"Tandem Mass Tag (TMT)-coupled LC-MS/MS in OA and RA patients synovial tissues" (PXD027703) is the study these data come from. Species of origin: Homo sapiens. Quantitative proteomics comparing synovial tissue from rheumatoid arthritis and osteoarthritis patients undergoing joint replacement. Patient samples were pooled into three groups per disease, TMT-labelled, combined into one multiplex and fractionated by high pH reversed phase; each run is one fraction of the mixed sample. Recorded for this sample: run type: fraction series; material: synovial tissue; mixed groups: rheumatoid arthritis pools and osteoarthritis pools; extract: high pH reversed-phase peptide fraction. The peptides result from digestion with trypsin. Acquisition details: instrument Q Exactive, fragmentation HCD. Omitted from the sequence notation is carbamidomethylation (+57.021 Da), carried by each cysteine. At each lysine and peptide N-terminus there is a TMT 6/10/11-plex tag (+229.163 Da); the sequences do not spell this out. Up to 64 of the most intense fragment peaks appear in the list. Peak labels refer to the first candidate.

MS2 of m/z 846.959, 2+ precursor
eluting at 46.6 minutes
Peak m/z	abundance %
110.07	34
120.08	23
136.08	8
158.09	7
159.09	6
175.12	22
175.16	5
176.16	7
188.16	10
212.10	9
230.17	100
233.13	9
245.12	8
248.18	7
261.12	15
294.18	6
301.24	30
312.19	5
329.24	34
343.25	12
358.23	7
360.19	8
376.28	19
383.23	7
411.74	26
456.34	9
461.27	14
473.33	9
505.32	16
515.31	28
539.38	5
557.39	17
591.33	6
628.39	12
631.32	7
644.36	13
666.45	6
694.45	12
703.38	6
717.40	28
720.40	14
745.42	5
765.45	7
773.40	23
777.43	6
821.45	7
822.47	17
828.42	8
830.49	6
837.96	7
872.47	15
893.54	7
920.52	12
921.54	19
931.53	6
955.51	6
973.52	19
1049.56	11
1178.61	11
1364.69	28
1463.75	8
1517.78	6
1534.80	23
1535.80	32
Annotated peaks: y1 (175.12) | y6 (720.40) | y7 (821.45) | y8 (920.52) | y9 (1049.56) | y10 (1178.61) | y11 (1364.69) | b1 (329.24) | b3 (644.36) | b4 (773.40) | b5 (872.47) | b6 (973.52) | y1-17 (158.09) | y2-17 (245.12) | y6-17 (703.38) | b6-18 (955.51) | a1 (301.24) | prec-18^2 (837.96) | internal TPL-18 (294.18) | internal TPL (312.19) | immonium F (120.08) | immonium W (159.09) | whole tag (230.17)
Rank 1: VWEEVTPLTFSR (secure)
Theoretical neutral mass: 1691.9086 Da | Matched intensity: 45% | Measured neutral mass: 1691.903 Da
Likely also present: GIDIHGVPYVINVTLPDEK/3 at m/z 846.49, with y1 (376.28) | y2 (505.32) | b3 (515.31) | b4 (628.39) | y4 (717.40) | b5 (765.45) | b6 (822.47) | y5 (830.49) | b7 (921.54) | y6 (931.53)